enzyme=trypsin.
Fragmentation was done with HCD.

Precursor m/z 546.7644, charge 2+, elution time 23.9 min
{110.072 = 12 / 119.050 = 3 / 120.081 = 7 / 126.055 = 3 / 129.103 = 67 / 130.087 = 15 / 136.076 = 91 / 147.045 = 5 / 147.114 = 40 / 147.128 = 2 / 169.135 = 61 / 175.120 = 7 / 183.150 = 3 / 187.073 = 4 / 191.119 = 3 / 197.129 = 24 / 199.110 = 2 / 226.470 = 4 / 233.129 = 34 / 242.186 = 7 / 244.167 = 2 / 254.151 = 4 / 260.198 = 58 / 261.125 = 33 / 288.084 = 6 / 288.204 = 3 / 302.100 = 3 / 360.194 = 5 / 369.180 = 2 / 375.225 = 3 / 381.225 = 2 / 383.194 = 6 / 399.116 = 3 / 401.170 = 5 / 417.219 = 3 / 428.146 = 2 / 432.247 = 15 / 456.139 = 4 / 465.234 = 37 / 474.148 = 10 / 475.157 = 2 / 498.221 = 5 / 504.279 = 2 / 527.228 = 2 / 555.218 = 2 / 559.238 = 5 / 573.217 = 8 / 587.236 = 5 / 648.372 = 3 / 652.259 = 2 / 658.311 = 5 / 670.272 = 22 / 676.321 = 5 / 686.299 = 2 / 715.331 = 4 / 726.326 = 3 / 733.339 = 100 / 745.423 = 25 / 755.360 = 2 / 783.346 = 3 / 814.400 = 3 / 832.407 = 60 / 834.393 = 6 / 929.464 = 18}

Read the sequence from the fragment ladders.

The precursor's neutral mass is 1091.514 Da, given m/z 546.7644 and charge 2+.

Reading from the C-terminal end, the y series starts at water plus a proton (19.018):
y1 147.114: +128.096 = K
y2 260.198: +113.084 = L/I
y3 375.225: +115.027 = D
y4 432.247: +57.022 = G
y6 676.321: +244.074 = a gap that fits D + E, or M(+15.99) + P (order open)
y7 733.339: +57.018 = G
y8 832.407: +99.068 = V
y9 929.464: +97.057 = P
What is left from the last y ion to MH+: 163.06 = Y

b series | from N-terminus | start H+ (1.007):
b2 261.125: +260.118 = a gap that fits L/I + M(+15.99), or P + Y (order open)
b3 360.194: +99.069 = V
b4 417.219: +57.025 = G

Combined: YPVG{244.074}GDLK. These steps give only the mass of each gap. Each L may be isoleucine.

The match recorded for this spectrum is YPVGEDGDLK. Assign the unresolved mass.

- ED: calculated 244.070, observed 244.074
The peptide's calculated mass is 1091.514 Da.

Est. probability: 99%
Annotated peaks: y1-H2O = 129.103, y1-NH3 = 130.087, imm Y = 136.076, y1 = 147.114, internal PV-CO = 169.135, internal GE = 187.073, internal PV = 197.129, a2 = 233.129, y2-H2O = 242.186, internal PVG = 254.151, y2 = 260.198, b2 = 261.125, internal DGD = 288.084, internal GED = 302.100, b3 = 360.194, y3 = 375.225, internal PVGE = 383.194, internal VGED = 401.170, b4 = 417.219, y4 = 432.247, y9²⁺ = 465.234, internal PVGED = 498.221, y6-H2O = 658.311, y6 = 676.321, y7-H2O = 715.331, y7 = 733.339, y8-H2O = 814.400, y8 = 832.407, y9 = 929.464